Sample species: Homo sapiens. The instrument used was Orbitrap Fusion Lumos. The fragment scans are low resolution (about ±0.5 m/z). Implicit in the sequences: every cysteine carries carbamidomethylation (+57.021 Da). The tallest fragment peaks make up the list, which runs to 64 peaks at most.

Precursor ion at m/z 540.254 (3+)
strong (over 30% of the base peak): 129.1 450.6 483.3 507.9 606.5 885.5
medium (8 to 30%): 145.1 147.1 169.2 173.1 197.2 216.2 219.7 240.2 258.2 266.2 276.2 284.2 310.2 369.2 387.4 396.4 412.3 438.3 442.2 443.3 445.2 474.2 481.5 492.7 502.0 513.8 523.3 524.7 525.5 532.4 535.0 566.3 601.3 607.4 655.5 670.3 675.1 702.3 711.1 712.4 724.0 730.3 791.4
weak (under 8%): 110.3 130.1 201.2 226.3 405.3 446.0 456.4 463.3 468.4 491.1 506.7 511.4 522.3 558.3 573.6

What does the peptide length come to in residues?
Its length is 14 residues.

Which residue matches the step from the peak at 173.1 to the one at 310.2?
Observed difference: 137.1. Matching residue: histidine (H). Residue mass: 137.1.

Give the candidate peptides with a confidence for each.
#1 TAHYGSLPQKS(+79.97)HGR (0.99)

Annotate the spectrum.
369.2 y3
502.0 y8^2
573.6 y10^2
655.5 y11^2
724.0 y12^2
483.3 y12^3
506.7 y13^3
173.1 b2
310.2 b3
730.3 b7
438.3 y4-H3PO4
566.3 y5-H3PO4
791.4 y7-H3PO4
606.5 y11-H3PO4^2
675.1 y12-H3PO4^2
450.6 y12-H3PO4^3
712.4 b7-H2O
405.3 b8-H2O^2
145.1 a2
445.2 y7^2 or a4
507.9 p-H3PO4^3
110.3 imm. H

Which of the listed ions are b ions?
b2, b3 and b7.